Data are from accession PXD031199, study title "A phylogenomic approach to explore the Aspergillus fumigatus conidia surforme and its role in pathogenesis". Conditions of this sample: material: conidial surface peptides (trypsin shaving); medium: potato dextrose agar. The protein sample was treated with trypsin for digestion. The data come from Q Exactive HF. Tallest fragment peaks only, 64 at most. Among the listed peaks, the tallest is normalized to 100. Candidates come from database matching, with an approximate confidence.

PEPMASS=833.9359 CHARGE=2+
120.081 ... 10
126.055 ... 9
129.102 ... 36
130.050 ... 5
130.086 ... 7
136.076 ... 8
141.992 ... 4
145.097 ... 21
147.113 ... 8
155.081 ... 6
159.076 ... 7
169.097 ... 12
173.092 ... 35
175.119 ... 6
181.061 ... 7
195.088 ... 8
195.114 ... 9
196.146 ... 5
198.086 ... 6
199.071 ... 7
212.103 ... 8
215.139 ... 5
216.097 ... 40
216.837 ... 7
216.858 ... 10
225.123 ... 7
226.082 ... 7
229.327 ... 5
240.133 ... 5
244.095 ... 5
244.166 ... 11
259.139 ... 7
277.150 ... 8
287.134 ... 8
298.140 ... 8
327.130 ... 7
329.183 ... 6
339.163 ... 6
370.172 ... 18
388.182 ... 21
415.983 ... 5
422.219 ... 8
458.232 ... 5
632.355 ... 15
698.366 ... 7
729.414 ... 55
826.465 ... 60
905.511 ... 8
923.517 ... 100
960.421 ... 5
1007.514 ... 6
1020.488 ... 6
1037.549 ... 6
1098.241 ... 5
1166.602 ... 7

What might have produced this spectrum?
TASQIENPPPPLSSTK (0.99)

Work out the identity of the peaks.
129.102: y(1)-H2O, 130.086: y(1)-NH3, 145.097: a(2), 147.113: y(1), 155.081: b(2)-H2O, 159.076: internal-AS, 173.092: b(2), 195.114: internal-PP, 198.086: internal-SQ-H2O, 212.103: internal-NP, 216.097: internal-SQ, 287.134: internal-ASQ, 329.183: internal-SQI, 370.172: b(4)-H2O, 388.182: b(4), 422.219: y(4), 632.355: y(6), 729.414: y(7), 826.465: y(8), 905.511: y(9)-H2O, 923.517: y(9), 1037.549: y(10), 1166.602: y(11)

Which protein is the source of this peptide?
Eisosome core component (An07g08890, A0A254UBW3, Aspergillus niger), residues 14 to 29; the same sequence is also encoded elsewhere (other genes: 6).

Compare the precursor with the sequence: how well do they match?
Against the calculated m/z of 833.9360, the error is -0.1 ppm.

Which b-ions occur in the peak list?
b2 and b4.